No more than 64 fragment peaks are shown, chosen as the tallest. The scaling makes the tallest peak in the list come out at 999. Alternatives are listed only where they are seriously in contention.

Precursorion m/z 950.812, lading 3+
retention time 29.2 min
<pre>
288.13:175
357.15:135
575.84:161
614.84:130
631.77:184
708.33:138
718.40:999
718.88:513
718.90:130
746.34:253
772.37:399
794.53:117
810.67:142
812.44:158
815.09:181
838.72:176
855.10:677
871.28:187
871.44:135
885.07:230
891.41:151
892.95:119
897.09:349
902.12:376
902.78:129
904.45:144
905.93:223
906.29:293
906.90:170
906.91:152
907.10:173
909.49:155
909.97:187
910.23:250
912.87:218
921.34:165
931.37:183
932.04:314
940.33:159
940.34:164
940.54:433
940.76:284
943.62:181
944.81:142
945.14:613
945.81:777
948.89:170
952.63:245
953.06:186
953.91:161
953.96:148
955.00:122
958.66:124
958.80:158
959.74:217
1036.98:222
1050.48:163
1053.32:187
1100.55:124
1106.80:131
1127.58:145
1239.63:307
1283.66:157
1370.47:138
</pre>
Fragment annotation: y11^2+ (708.33) | y12^2+ +K (772.37) | y14^2+ +TH (891.41) | y21^3+ (855.10) | b2 +WT (288.13) | b7 (812.44) | b8 +K (940.54) | b12^2+ (718.40) | b16^2+ (909.49) | b3-H2O (357.15) | precursor-H2O^3+ (944.81) | precursor-NH3^3+ (945.14)
Suggested sequence: WTSPQVIKETHKPLGDWRYSYMQ
Confidence: probable, 90%
Mods: none
Chemical formula: C131H192N34O36S
Calculated mass: 2849.3959 Da
Share of listed intensity explained: 28%
Bond coverage: 7 of 22
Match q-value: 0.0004
Protein: Delta-1-pyrroline-5-carboxylate dehydrogenase, mitochondrial (Aldh4a1, Q8CHT0)
Organism: Mus musculus
Neutral mass: 2849.414 Da
Order not fixed by the main ion series: W1-T2, S3-I7, T10-H11, P13-D16, W17-Q23

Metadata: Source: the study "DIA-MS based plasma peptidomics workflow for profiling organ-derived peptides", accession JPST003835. Sample: Mus musculus. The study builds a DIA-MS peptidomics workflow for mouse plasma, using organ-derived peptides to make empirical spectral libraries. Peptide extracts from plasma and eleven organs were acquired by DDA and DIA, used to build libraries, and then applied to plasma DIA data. The sample: material: liver; extract: endogenous peptide extract. Prep note: protease digestion skipped. Mass spectrometer used: timsTOF HT.